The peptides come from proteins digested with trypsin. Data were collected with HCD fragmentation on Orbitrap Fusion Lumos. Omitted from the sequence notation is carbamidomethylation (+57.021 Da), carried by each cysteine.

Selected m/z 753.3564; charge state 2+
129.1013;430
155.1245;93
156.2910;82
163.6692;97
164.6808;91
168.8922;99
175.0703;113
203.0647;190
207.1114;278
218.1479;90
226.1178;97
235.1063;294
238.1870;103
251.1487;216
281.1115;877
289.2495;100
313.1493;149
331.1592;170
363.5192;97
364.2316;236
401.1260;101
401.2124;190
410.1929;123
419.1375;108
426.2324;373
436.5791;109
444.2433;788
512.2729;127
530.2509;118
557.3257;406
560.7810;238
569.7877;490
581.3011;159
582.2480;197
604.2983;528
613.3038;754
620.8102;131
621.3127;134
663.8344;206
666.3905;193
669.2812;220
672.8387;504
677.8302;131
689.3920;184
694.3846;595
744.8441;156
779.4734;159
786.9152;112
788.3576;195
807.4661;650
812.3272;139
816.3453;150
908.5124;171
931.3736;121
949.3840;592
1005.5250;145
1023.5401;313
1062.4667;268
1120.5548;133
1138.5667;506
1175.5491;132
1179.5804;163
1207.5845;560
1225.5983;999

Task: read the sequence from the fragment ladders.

With m/z 753.3564 and charge 2+, the precursor has a neutral mass of 1504.698 Da.

y series, C-terminal residue first, counted from water plus a proton (19.018):
y2 281.1115: +262.0937 = possibly D + F, or M + M
y ion 812.3272: +531.2157 = an unassigned stretch
y ion 949.3840: +137.0568 = H
y ion 1062.4667: +113.0827 = L/I
y ion 1175.5491: +113.0824 = L/I
Spacing between the final y ion and MH+: 330.16 = an unassigned stretch

b ions in order from the N-terminus, measured from a proton (1.007):
b2 203.0647: +202.0574 = possibly D + S
b3 331.1592: +128.0945 = K
b4 444.2433: +113.0841 = L/I
b5 557.3257: +113.0824 = L/I
b6 694.3846: +137.0589 = H
b7 807.4661: +113.0815 = L/I
b8 908.5124: +101.0463 = T
b9 1023.5401: +115.0277 = D
b10 1138.5667: +115.0266 = D
b11 1225.5983: +87.0316 = S
From the last b ion up to MH+ less water: 262.10 = possibly D + F, or M + M

The steps fix {202.0574}KLLHLTDDS{262.0937}, where a mass stands for residues that they leave open. I and L are not distinguished.

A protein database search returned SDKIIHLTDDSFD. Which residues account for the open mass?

202.0574 = SD (calculated 202.059)
262.0937 = FD (calculated 262.095)
Calculated mass 1504.705 Da; observed 1504.698 Da.

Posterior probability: 0.99
Fragment annotation: 1225.5983 b11, 281.1115 y2, 444.2433 b4, 613.3038 b11++, 807.4661 b7, 694.3846 b6, 949.3840 y8, 1207.5845 b11-H2O, 604.2983 b11-H2O++, 1138.5667 b10, 569.7877 b10++, 557.3257 b5, 426.2324 b4-H2O, 1023.5401 b9, 235.1063 int. SF, 207.1114 int. SF-CO, 1062.4667 y9, 560.7810 b10-H2O++, 364.2316 int. IIH, 251.1487 int. IH, 666.3905 a6, 203.0647 b2, 908.5124 b8, 331.1592 b3, 779.4734 a7, 744.8441 p-NH3++, 313.1493 b3-H2O, 1005.5250 b9-H2O, 812.3272 y7, 1120.5548 b10-H2O, 1175.5491 y10, 677.8302 b12-H2O++, 512.2729 b9++, 931.3736 y8-H2O, 175.0703 a2, 419.1375 int. TDDS